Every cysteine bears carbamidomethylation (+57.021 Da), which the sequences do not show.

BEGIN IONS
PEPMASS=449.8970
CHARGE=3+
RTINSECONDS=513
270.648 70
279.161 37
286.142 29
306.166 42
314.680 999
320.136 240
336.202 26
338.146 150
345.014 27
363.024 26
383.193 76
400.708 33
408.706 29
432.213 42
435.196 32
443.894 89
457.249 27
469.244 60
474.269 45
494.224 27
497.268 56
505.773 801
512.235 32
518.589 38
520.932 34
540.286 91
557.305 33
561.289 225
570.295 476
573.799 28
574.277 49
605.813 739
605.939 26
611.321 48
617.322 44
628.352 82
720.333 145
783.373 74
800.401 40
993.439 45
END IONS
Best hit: HAEPLGDAPRER 99%
Chemical formula: C56H90N20O19 | Calculated mass: 1346.6691 Da | Mass error: +0.0 ppm | Share of listed intensity explained: 87% | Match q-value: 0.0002 | Source protein: DUF6484 domain-containing protein (MXAN_2094, Q1DAK1) | Location: 9-20 | Cleavage: one end was not made by the enzyme | Residues whose order the peaks leave open: G6-D7, P9-R12
Matched peaks: y4++ 279.161, y5 +A 628.352, y5++ 314.680, y7 +GD 800.401, y7++ 400.708, y8++ +L 457.249, y9++ +P 505.773, y10++ +E 570.295, y11++ +A 605.813, b3 +HAE 338.146, b4 +P 435.196, b7 +LGD 720.333, y4-NH3 540.286, y4-NH3++ 270.648, y5-NH3 611.321, y5-NH3++ 306.166, y7-NH3 783.373, y10-H2O++ 561.289, b3-H2O 320.136, prec-H2O+++ 443.894, internal LGD 286.142, internal PLGD 383.193

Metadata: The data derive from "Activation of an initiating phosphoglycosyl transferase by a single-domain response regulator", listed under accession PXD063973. Taxonomy: Myxococcus xanthus DK 1622. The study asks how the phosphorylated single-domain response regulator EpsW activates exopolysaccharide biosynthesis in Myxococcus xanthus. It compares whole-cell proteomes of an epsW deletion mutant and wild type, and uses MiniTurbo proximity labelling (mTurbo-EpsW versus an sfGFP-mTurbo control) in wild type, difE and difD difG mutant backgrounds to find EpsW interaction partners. Conditions of this sample: strain: DK1622 background; material: cells. Proteins were digested with trypsin. These are HCD spectra acquired on Orbitrap Exploris 480.